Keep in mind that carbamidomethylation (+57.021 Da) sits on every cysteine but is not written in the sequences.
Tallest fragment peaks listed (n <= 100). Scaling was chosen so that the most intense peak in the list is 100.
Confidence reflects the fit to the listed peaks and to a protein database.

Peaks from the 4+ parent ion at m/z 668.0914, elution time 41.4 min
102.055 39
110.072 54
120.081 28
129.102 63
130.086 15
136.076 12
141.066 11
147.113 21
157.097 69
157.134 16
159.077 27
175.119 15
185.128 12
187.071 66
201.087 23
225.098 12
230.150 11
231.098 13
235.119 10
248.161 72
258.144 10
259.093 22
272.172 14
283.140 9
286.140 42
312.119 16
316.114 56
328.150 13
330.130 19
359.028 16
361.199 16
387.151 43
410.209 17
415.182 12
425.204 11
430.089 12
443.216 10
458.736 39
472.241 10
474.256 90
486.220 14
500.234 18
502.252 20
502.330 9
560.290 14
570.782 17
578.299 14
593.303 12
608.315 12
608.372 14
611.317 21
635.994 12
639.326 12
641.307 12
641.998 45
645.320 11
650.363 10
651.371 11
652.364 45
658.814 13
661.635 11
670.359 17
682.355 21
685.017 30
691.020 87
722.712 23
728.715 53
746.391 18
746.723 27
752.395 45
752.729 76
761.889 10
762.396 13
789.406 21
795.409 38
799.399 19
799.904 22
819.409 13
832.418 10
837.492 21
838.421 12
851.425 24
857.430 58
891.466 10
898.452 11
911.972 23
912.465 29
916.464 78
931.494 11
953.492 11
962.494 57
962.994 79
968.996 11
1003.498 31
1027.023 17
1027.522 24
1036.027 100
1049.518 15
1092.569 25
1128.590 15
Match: VGEEALFTSGRPLTAHSPHAHPETK
How sure: firm, 99%
Modified residues: none
Calculated mass: 2668.3358 Da
Precursor error: +0.3 ppm
Matched intensity: 76%
From protein: Cingulin-like protein 1 (CGNL1, Q0VF96)
Residues: 245-269
Peak labels: 147.11 y1, 248.16 y2, 474.26 y4, 611.32 y5, 682.36 y6, 819.41 y7, 410.21 y7++, 916.46 y8, 458.74 y8++, 1003.50 y9, 502.25 y9++, 570.78 y10++, 761.89 y14++, 911.97 y17++, 608.32 y17+++, 962.49 y18++, 642.00 y18+++, 1036.03 y19++, 691.02 y19+++, 1092.57 y20++, 728.72 y20+++, 752.40 y21+++, 795.41 y22+++, 838.42 y23+++, 857.43 y24+++, 157.10 b2, 286.14 b3, 415.18 b4, 486.22 b5, 130.09 y1-NH3, 230.15 y2-H2O, 593.30 y5-H2O, 898.45 y8-H2O, 953.49 y18-H2O++, 1027.02 y19-H2O++, 1027.52 y19-NH3++, 670.36 b13-H2O++, 129.10 a2, 258.14 a3, 157.13 int. AL-CO, 159.08 int. GE-CO, 185.13 int. AL, 187.07 int. GE, 201.09 int. EA, 225.10 int. HS, 231.10 int. ET, 235.12 int. PH, 259.09 int. EE, 312.12 int. EEA-H2O, 316.11 int. GEE, 328.15 int. PET, 330.13 int. EEA, 387.15 int. GEEA, 443.22 int. EEAL, 102.06 Imm-E, 110.07 Imm-H, 120.08 Imm-F, 752.73 y21+++ iso1, 762.40 y14++ iso1, 962.99 y18++ iso1

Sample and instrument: Sampled organism(s): Homo sapiens. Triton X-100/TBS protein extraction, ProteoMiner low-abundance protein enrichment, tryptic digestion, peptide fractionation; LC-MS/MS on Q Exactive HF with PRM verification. Sample details: material: kidney tissue; method: LC-MS/MS, Q Exactive HF. Proteins were subjected to digestion with trypsin. Spectra were acquired by HCD fragmentation.